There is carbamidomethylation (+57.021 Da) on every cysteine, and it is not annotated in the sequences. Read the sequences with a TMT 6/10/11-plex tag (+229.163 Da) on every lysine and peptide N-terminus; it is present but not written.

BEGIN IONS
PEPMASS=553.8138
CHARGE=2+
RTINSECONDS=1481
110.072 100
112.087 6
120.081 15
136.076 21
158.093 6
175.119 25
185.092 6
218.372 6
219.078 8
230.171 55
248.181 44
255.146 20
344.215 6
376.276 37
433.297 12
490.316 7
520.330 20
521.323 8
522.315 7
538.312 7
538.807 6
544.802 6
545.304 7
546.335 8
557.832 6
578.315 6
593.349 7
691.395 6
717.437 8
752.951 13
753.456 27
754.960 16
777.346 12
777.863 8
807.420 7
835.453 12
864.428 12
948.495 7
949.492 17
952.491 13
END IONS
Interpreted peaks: {"175.12": "y(1)+ +R", "344.22": "b(1)+ +N", "578.32": "b(3)+ +SF", "691.40": "b(4)+ +L", "835.45": "b(6)+ +GS", "158.09": "y(1)-NH3+", "255.15": "y(2)-NH3+", "544.80": "parent-H2O++", "545.30": "parent-NH3++", "112.09": "imm. R-NH3", "120.08": "imm. F", "230.17": "whole tag"}
Ranked matches:
* NSFLGSPR (prob. 0.99)
Elemental formula: C46[13C]4H80N13[15N]O14
Theoretical neutral mass: 1105.6083 Da
Precursor mass error: +4.3 ppm
Backbone bonds with an ion: 5 of 7
Residues whose order the peaks leave open: S2-F3, G5-S6

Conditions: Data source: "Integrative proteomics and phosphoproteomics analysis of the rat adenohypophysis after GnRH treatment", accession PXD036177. Sample from Rattus norvegicus. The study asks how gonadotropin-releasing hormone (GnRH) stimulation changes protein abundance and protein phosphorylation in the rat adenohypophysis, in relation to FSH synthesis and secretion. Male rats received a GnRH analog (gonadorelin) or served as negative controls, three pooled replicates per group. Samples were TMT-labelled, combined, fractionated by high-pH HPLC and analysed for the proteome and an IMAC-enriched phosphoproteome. Sample conditions: material: adenohypophysis; multiplexed conditions: negative control and GnRH (gonadorelin) treated. The enzyme used for digestion was trypsin. Which instrument and fragmentation? Q Exactive HF and HCD.